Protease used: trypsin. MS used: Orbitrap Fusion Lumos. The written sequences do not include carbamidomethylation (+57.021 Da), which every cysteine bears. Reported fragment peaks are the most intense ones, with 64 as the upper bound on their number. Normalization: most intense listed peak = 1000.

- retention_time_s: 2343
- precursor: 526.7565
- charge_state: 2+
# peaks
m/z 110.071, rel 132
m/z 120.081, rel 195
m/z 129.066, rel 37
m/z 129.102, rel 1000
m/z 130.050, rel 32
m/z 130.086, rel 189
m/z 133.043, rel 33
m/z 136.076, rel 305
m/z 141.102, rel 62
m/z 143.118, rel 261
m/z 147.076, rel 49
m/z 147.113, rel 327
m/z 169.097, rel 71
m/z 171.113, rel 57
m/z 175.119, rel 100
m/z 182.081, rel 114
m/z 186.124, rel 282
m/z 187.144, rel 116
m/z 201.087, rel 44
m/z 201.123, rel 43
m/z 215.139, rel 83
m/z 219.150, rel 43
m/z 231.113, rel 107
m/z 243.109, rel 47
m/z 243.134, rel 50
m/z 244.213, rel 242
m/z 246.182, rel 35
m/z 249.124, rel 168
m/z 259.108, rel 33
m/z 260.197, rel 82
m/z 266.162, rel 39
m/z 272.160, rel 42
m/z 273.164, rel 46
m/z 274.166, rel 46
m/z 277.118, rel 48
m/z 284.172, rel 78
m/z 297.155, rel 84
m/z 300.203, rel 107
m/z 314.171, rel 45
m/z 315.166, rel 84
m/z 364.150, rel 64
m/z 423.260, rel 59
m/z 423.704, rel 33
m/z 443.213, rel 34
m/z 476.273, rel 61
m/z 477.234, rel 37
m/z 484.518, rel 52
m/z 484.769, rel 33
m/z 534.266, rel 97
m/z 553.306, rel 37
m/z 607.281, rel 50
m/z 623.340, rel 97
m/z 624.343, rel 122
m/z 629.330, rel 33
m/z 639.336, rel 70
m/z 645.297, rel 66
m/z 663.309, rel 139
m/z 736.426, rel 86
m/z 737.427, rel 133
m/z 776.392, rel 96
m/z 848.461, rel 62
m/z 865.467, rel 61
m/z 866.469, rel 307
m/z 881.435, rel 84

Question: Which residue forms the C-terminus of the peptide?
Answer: K (lysine).

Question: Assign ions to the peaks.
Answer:
- y1, 147.113
- y2, 284.172
- y4, 534.266
- y5, 663.309
- y6, 776.392
- b2, 277.118
- y1-H2O, 129.102
- y1-NH3, 130.086
- y2-H2O, 266.162
- y5-H2O, 645.297
- b2-H2O, 259.108
- a2, 249.124
- internal FLES, 477.234
- imm. H, 110.071
- imm. F, 120.081
- imm. Y, 136.076

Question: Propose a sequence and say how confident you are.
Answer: EFLESYHK
Probability: 99%
Probable second peptide in the scan: GKEIAEYIK (2+, m/z 525.79): b2 186.124, y2 260.197, b3 315.166, y3 423.260, y5 623.340, y6 736.426, y7 865.467